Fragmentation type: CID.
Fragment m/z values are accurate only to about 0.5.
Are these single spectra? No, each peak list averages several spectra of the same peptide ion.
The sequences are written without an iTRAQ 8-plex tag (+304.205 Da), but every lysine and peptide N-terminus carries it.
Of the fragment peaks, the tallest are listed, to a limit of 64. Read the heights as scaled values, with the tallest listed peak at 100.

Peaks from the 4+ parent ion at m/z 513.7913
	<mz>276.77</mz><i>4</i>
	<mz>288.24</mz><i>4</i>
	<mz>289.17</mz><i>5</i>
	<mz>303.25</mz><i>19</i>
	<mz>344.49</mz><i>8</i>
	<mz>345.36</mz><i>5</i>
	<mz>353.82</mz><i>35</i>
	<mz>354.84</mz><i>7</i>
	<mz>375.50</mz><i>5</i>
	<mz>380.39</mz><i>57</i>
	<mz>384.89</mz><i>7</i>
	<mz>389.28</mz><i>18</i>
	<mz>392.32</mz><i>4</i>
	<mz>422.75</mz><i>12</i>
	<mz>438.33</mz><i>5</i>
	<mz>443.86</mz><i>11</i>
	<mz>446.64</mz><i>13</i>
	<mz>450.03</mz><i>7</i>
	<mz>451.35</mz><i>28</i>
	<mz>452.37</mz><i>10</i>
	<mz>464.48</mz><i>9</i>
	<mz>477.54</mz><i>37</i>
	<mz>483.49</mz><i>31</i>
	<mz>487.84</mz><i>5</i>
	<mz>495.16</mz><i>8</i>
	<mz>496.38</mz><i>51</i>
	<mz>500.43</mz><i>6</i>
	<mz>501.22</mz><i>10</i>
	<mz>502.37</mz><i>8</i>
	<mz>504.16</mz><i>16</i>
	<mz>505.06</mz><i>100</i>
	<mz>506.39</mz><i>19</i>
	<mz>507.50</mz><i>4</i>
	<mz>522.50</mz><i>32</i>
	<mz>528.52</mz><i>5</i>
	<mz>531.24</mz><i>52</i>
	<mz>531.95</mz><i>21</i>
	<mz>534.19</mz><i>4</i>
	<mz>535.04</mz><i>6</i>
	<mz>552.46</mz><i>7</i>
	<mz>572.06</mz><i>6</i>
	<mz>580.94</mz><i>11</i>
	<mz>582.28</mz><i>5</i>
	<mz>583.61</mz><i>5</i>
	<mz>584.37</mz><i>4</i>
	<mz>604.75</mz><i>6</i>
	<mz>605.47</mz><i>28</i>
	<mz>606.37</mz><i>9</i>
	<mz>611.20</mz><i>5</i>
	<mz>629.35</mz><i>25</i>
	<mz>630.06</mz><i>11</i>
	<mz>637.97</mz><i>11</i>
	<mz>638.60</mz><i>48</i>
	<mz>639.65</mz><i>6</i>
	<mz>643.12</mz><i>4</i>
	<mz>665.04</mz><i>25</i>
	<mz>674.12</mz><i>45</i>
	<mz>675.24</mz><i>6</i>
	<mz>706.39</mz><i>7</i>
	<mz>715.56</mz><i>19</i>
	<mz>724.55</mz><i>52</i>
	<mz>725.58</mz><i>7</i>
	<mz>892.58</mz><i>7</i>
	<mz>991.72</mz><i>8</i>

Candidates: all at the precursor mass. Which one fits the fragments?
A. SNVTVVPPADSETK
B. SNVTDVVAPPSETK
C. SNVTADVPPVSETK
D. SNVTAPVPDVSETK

Candidate C: SNVTADVPPVSETK. Matches (b and y ions) = 11 for A, 10 for B, 15 for C and 11 for D.

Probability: 0.99
Assignments:
276.77 y2++
392.32 b1
451.35 y1
452.37 y1 isotope
496.38 b7++
506.39 b2
507.50 b2 isotope
531.24 y7++
552.46 y2
580.94 y8++
605.47 b3
606.37 b3 isotope
638.60 y9++
643.12 b10++
665.04 y10-H2O++
674.12 y10++
706.39 b4
715.56 y11-H2O++
724.55 y11++
892.58 b6
991.72 b7